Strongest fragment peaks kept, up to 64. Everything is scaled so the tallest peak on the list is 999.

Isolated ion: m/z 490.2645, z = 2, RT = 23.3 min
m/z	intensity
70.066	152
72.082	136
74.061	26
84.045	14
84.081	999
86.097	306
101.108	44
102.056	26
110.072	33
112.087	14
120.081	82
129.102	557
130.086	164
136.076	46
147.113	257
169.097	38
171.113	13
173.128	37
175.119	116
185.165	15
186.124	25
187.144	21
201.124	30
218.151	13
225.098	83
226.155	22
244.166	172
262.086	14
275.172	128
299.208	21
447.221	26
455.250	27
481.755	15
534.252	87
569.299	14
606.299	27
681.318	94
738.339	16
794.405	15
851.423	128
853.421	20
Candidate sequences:
- KGLFSGDGAK (confidence 99%)
Backbone bonds with an ion: 8 of 9; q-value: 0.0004; Source protein: Uncharacterized protein (LMXM_31_0950, E9B2L9); Protein's organism: Leishmania mexicana; Precursor neutral mass: 978.514 Da
Fragment annotation: 84.081 = imm(K-NH3); 129.102 = y1-H2O; 86.097 = imm(L/I); 147.113 = y1; 130.086 = y1-NH3; 275.172 = y3; 851.423 = y9; 681.318 = y7; 534.252 = y6; 120.081 = imm(F); 101.108 = a1; 169.097 = b2-NH3; 201.124 = y2-NH3; 447.221 = y5; 186.124 = b2; 299.208 = b3; 794.405 = y8; 481.755 = precursor-NH3++; 218.151 = y2

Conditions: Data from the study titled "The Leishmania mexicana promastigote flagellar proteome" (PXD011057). The material is from Leishmania mexicana MHOM/GT/2001/U1103. Conditions of this sample: run type: fraction series; time: promastigote stage; material: deflagellated cell bodies; extract: detergent-soluble (1% octylglucoside supernatant); fraction: gel slice 3. Cleavage enzyme: trypsin. Acquisition instrument: Q Exactive.